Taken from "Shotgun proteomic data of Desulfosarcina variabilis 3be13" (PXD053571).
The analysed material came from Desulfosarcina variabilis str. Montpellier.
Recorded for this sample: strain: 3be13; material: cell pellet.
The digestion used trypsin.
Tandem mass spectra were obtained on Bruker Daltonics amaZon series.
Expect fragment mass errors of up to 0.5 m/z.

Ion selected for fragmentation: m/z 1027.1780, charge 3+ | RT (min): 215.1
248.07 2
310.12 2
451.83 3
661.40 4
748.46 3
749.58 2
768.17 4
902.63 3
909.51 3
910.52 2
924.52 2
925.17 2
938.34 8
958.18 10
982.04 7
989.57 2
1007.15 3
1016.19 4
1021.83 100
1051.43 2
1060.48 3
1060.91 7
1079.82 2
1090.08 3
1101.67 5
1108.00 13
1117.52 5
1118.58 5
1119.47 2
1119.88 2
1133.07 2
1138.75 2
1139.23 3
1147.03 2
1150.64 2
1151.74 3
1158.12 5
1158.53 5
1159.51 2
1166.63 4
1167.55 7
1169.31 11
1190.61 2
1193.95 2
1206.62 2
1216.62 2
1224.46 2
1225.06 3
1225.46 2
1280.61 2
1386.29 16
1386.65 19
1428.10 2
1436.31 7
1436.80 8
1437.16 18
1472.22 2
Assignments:
y6 661.40
y8 902.63
y8²⁺ 451.83
y14²⁺ 768.17
y16²⁺ 909.51
y17²⁺ 938.34
y21²⁺ 1166.63
y22²⁺ 1224.46
y26²⁺ 1436.31
y26³⁺ 958.18
b7 748.46
b9 989.57
b10-NH3 1101.67
Proposed sequence: HATPLLDQLESGPWPSFVSDLKQEAASR - 90%
PTMs: none | Mass error: -9.4 ppm | Bond coverage: 9 of 27